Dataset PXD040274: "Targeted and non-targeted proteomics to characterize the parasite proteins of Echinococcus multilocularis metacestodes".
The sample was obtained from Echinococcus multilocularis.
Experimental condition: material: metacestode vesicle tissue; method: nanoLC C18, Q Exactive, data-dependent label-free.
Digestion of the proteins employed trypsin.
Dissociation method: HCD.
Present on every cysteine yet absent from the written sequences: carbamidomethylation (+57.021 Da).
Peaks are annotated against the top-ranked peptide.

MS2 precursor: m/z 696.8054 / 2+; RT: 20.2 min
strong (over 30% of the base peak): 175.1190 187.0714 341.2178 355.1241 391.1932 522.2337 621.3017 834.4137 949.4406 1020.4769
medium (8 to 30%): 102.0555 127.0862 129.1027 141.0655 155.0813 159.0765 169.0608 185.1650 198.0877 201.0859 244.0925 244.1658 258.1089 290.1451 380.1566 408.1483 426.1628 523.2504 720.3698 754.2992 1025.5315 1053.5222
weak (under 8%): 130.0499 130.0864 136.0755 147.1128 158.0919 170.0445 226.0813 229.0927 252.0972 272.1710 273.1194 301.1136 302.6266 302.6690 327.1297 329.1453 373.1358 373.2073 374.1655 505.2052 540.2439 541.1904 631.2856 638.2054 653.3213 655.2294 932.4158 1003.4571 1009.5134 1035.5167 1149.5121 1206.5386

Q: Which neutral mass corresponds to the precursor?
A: 1391.596 Da; that is (m/z − 1.00728) times 2.

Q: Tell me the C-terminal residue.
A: That is arginine (R).

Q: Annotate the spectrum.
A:
ion	m/z
y1 +R	175.1190
y2 +D	290.1451
y3 +T	391.1932
y4 +M	522.2337
y5 +V	621.3017
y6 +V	720.3698
y7 +N	834.4137
y8 +D	949.4406
y9 +A	1020.4769
y10 +E	1149.5121
y11 +G	1206.5386
b2 +EG	187.0714
b3 +G	244.0925
b4 +E	373.1358
y1-NH3	158.0919
y2-NH3	273.1194
y3-NH3	374.1655
y4-NH3	505.2052
y8-NH3	932.4158
y9-NH3	1003.4571
b2-H2O	169.0608
b3-H2O	226.0813
b4-H2O	355.1241
b5-H2O	426.1628
b6-H2O	541.1904
b7-H2O	655.2294
b8-H2O	754.2992
a1	102.0555
a2	159.0765
internal EA	201.0859
internal GEA	258.1089
internal ADN	301.1136
internal DNV	329.1453

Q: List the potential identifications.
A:
* EGGEADNVVMTDR 99%

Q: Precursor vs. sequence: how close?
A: m/z calculated: 696.8066. Resulting error: -1.8 ppm.

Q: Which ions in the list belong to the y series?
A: y1, y2, y3, y4, y5, y6, y7, y8, y9, y10 and y11.